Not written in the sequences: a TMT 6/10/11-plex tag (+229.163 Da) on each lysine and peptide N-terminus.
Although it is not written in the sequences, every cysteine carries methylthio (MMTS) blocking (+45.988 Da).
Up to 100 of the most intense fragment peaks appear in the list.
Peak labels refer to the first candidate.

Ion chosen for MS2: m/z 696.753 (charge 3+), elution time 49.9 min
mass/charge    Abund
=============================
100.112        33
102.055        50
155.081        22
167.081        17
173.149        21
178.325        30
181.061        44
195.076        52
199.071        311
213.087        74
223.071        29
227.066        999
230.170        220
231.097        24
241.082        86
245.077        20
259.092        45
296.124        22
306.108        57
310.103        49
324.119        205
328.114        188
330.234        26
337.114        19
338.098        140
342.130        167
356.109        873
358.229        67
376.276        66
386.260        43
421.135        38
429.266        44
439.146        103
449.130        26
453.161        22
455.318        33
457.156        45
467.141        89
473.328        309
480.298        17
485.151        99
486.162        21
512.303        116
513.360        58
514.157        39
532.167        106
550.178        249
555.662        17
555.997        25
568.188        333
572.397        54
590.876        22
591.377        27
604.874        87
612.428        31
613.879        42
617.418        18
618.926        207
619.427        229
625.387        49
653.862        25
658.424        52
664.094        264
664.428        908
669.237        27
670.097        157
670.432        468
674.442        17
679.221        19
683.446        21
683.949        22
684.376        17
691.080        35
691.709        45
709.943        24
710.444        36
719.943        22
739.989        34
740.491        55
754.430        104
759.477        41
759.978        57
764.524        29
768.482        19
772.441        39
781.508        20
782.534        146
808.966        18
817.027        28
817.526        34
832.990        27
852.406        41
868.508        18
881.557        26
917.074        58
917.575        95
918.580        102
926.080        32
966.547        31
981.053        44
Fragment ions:
- imm(E), 102.06
- cleaved tag, 230.17
- a1, 330.23
- b1, 358.23
- y1, 376.28
- b2, 429.27
- y2-H2O, 455.32
- y2, 473.33
- b3-H3PO4, 512.30
- y3, 572.40
- b7-H3PO4 2+, 604.87
- y7 2+, 618.93
- y7 2+ isotope, 619.43
- b4-H3PO4, 625.39
- b7 2+, 653.86
- precursor-H3PO4 3+, 664.09
- y8-H2O 2+, 674.44
- y8 2+, 683.45
- y8 2+ isotope, 683.95
- precursor-NH3 3+, 691.08
- b9-H3PO4 2+, 709.94
- b9-H3PO4 2+ isotope, 710.44
- y9 2+, 739.99
- y9 2+ isotope, 740.49
- b5-H3PO4, 754.43
- b10-H3PO4 2+, 759.48
- b10-H3PO4 2+ isotope, 759.98
- y10-H3PO4 2+, 781.51
- y5, 782.53
- y11-H3PO4 2+, 817.03
- y11-H3PO4 2+ isotope, 817.53
- b5, 852.41
Best hit: QAT[+79.9663]LEPKPIVPK
Estimated confidence: 99%
Mods: phosphorylation on T3
Chemical formula: C85[13C]12H166N18[15N]3O26P
Matched intensity: 26%
Bond coverage: 9 of 11
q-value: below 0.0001
Residues the ladder does not order: P6-K7, P8-I9

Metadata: The sample originates from Mus musculus. Sample conditions: strain: C57BL/6J; material: quadriceps muscle; extract: TiO2 phosphopeptide enrichment (acetyl-lysine flow-through); sex: female; mixed groups: young, aged, aged + Corylin, pooled reference. The protease here was trypsin. The measurements were made on Orbitrap Fusion Lumos.